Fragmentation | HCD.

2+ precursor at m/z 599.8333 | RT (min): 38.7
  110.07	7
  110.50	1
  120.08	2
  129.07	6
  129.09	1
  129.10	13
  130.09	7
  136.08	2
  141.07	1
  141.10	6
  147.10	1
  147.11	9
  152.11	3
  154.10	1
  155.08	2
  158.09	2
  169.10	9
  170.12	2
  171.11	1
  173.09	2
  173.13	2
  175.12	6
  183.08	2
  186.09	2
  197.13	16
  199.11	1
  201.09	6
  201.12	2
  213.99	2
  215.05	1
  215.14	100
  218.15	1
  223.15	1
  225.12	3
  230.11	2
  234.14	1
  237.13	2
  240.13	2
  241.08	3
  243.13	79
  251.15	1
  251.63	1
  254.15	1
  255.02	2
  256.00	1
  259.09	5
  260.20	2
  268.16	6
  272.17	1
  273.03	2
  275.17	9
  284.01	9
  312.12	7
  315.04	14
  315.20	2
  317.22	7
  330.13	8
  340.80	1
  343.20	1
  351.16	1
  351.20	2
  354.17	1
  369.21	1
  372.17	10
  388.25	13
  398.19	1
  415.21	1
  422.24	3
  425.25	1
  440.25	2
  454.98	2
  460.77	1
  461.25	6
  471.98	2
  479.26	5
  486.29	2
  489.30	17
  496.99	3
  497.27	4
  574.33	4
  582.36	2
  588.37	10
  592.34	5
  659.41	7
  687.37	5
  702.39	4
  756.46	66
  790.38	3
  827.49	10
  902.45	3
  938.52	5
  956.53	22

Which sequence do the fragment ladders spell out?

Precursor m/z = 599.8333, charge = 2+, neutral mass = 1197.652 Da.

Stepping through the y ions from the C-terminus, beginning from water plus a proton (19.018):
y1 147.11: +128.09 = K
y2 260.20: +113.09 = L/I
y3 317.22: +57.02 = G
y4 388.25: +71.03 = A
y5 489.30: +101.05 = T
y6 588.37: +99.07 = V
y7 659.41: +71.04 = A
y8 756.46: +97.05 = P
y9 827.49: +71.03 = A
y10 956.53: +129.04 = E
End of the y ladder to MH+: 242.13 = a gap that may be E + L/I, or K + N (this step gives no order)

b-ion ladder, read starting at the N-terminus, from a single proton (1.007):
b2 243.13: +242.12 = a gap that may be E + L/I, or K + N (this step gives no order)
b3 372.17: +129.04 = E

Sequence with mass gaps: [gap 242.12]EAPAVTAGLK. Leu and Ile weigh the same, so both are written L.

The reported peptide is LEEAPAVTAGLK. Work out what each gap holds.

242.12 Da is LE, whose residues add up to 242.127.
Peptide mass: 1197.661 Da (calculated).

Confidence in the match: 0.99
Ion assignments: 215.14 [a2]; 243.13 [b2]; 756.46 [y8]; 956.53 [y10]; 489.30 [y5]; 129.10 [y1-H2O]; 388.25 [y4]; 372.17 [b3]; 588.37 [y6]; 827.49 [y9]; 147.11 [y1]; 169.10 [int AP]; 330.13 [int EEA]; 317.22 [y3]; 659.41 [y7]; 312.12 [int EEA-H2O]; 130.09 [y1-NH3]; 129.07 [int AG]; 141.10 [int AP-CO]; 268.16 [int PAV]; 201.09 [int EA]; 259.09 [int EE]; 938.52 [y10-H2O]; 497.27 [int PAVTAG]; 241.08 [int EE-H2O]; 225.12 [b2-H2O]; 260.20 [y2]; 173.13 [int VT-CO]; 240.13 [int APA]; 183.08 [int EA-H2O]; 173.09 [int TA]; 201.12 [int VT]; 155.08 [int TA-H2O]; 440.25 [int PAVTA]; 230.11 [int TAG]; 369.21 [int PAVT]; 354.17 [b3-H2O]; 343.20 [int AVTA]; 171.11 [int AV]